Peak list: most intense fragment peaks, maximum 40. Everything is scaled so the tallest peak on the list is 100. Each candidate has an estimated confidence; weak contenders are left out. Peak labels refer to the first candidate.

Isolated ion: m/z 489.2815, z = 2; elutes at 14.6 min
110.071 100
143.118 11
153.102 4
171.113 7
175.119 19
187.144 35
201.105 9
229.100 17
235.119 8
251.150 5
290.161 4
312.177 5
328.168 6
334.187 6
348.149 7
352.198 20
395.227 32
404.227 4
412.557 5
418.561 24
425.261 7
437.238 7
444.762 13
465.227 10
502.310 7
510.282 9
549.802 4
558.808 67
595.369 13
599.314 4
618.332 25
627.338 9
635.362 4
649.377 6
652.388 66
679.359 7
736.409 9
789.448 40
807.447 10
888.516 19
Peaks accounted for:
ion	m/z
y1 +R	175.119
y5	502.310
y6 +F	649.377
y7 +S	736.409
y8 +A	807.447
y8^2+	404.227
b2 +GL	171.113
b2-H2O	153.102
a2	143.118
Candidates, best first:
1. GLASFAGAKR (0.99)
Elemental formula: C43H72N14O12
Explained intensity: 12%
Backbone bonds with an ion: 5 of 9
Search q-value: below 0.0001
Protein's organism: Akkermansia muciniphila
Residues the ladder does not order: G1-L2, A6-K9
Probable co-eluting peptide: TLHPMVHGGLLHR, 3+, precursor 489.94. Ions: y2 312.177, b3 352.198, y3 425.261, y5 595.369, y6 652.388, b6 679.359, y7 789.448, y8 888.516

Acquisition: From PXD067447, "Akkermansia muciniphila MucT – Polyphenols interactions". The origin of the sample is Akkermansia muciniphila ATCC BAA-835. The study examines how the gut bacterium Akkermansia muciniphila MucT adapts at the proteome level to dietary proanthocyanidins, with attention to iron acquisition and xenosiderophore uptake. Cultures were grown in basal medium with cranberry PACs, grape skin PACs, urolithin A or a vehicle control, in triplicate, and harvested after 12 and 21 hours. Experimental condition: strain: MucT (ATCC BAA-835); material: cells; medium: basal medium; treatment: vehicle control; time: 12 h. The protease here was trypsin. The instrument in this experiment was Orbitrap Exploris 480; ions were fragmented by HCD.